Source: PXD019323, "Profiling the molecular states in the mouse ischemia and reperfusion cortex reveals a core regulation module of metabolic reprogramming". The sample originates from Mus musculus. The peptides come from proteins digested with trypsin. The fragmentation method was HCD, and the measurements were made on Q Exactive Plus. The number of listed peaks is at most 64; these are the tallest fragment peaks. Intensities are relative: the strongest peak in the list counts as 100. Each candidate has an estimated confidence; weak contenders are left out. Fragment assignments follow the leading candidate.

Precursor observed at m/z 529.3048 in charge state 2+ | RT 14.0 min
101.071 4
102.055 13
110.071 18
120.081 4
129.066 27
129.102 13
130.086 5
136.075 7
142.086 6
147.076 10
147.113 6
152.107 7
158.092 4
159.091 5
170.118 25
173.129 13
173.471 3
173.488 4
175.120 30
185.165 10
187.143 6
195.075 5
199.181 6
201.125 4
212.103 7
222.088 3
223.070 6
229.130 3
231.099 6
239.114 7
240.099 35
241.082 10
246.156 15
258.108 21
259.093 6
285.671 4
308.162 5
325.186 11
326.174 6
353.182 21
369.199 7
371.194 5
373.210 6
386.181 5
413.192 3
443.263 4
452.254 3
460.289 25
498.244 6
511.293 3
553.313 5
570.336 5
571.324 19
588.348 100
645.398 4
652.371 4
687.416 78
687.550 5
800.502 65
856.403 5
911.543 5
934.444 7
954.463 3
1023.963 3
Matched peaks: 101.071 -> Q immonium | 102.055 -> a1 | 158.092 -> y1-NH3 | 175.120 -> y1 | 229.130 -> y2-NH3 | 240.099 -> b2-H2O | 241.082 -> b2-NH3 | 246.156 -> y2 | 258.108 -> b2 | 353.182 -> b3-H2O | 371.194 -> b3 | 443.263 -> y3-NH3 | 452.254 -> b4-H2O | 460.289 -> y3 | 570.336 -> y4-H2O | 571.324 -> y4-NH3 | 588.348 -> y4 | 687.416 -> y5 | 800.502 -> y6
Putative IDs:
1. EQLVQK(hib)AR	good
Chemical formula: C45H80N14O15
Monoisotopic mass: 1056.5928 Da
Explained intensity: 59%
Backbone bonds with an ion: 6 of 7
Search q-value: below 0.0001
Taxon: Mus musculus
Order not fixed by the main ion series: E1-Q2